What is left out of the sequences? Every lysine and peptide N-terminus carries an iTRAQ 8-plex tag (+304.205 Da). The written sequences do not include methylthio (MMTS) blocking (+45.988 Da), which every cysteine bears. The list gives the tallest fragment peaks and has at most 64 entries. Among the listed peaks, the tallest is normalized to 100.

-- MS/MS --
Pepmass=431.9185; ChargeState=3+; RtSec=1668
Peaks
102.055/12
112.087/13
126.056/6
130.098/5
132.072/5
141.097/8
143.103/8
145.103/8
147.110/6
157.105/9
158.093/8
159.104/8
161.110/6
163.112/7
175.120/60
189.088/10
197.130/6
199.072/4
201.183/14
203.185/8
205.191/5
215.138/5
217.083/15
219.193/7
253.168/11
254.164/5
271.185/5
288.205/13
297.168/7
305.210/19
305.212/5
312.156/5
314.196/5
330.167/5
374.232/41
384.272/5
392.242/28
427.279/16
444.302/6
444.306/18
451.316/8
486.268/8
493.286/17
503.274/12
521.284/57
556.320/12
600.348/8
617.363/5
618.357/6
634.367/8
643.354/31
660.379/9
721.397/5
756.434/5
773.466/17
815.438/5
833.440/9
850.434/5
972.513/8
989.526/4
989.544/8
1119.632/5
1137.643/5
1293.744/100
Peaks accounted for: 102.055 -> immonium E | 112.087 -> immonium R-NH3 | 158.093 -> y1-NH3 | 175.120 -> y1 | 189.088 -> int. SE-CO | 199.072 -> int. SE-H2O | 217.083 -> int. SE | 305.212 -> whole tag | 312.156 -> int. EIS-H2O | 314.196 -> y2-NH3 | 330.167 -> int. EIS | 392.242 -> b1 | 427.279 -> y3-NH3 | 444.306 -> y3 | 486.268 -> int. SELR | 493.286 -> a2 | 503.274 -> b2-H2O | 521.284 -> b2 | 556.320 -> y4-NH3 | 634.367 -> b3 | 643.354 -> y5-NH3 | 660.379 -> y5 | 721.397 -> b4 | 756.434 -> y6-NH3 | 773.466 -> y6 | 850.434 -> b5 | 1119.632 -> b7 | 1293.744 -> parent
Candidates:
#1 SEISELRR (confidence 98%)
PTMs: only the fixed ones
Chemical formula: C47[13C]7H96N17[15N]O18
Share of listed intensity explained: 63%
Bonds covered: 6 of 7
Order taken from the database: L6-R7

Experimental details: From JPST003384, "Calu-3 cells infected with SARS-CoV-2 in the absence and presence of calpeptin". The sample originates from Homo sapiens. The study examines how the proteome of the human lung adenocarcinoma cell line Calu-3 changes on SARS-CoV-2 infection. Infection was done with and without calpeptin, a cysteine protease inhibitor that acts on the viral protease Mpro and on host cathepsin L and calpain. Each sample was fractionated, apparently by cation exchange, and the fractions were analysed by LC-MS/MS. Sample details: strain: Calu-3; material: cells. Proteolytic enzyme: trypsin. Data were collected on TripleTOF 5600.